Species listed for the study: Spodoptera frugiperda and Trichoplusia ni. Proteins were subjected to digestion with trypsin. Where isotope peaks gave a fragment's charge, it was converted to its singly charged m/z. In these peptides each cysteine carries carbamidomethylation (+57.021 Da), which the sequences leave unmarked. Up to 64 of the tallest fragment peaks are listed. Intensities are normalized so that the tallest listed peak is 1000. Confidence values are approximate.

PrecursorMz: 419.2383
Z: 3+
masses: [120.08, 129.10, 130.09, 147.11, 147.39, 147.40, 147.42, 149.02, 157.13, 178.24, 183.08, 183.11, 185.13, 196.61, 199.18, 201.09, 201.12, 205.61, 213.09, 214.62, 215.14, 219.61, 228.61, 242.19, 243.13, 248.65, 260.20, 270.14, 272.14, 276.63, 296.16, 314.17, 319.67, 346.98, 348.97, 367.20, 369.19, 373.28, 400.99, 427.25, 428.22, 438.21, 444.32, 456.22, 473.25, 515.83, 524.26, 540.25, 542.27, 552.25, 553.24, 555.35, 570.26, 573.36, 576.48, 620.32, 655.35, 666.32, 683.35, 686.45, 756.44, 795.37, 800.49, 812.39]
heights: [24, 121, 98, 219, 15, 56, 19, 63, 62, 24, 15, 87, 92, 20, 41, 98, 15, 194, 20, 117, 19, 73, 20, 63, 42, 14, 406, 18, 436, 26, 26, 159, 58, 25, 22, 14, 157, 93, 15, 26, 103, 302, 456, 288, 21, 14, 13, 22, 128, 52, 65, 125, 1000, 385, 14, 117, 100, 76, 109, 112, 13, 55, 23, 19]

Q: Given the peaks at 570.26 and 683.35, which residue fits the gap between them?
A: Gap: 113.09 | Match: leucine or isoleucine (L/I) | Residue mass: 113.08

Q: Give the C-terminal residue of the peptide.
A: K, that is, lysine.

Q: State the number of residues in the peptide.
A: It has 11 residues.

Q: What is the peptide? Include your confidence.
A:
1) RDPSNLEAILK 99%

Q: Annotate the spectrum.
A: 570.26 (b5); 444.32 (y4); 272.14 (b2); 260.20 (y2); 573.36 (y5); 438.21 (b4-18); 456.22 (b4); 147.11 (y1); 314.17 (int. LEA); 369.19 (b3); 542.27 (a5); 555.35 (y5-18); 129.10 (y1-18); 686.45 (y6); 683.35 (b6); 655.35 (a6); 201.09 (int. EA); 130.09 (y1-17); 373.28 (y3); 185.13 (int. AI); 666.32 (b6-17); 219.61 (b4-18^2); 553.24 (b5-17); 242.19 (y2-18); 157.13 (int. AI-28); 795.37 (b7-17); 552.25 (b5-18); 243.13 (int. LE); 276.63 (b5-18^2); 296.16 (int. LEA-18); 427.25 (int. LEAI); 800.49 (y7); 228.61 (b4^2); 213.09 (int. DP); 215.14 (int. LE-28); 812.39 (b7); 183.08 (int. EA-18)

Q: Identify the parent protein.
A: MOB kinase activator-like 4 (LOC118267007, A0A9R0E438, Spodoptera frugiperda), residues 48 to 58; number of other genes with the same peptide: 2.

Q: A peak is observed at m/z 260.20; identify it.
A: m/z 260.20 is assigned as y2, that is, the last 2 residues (LK), charge 1+.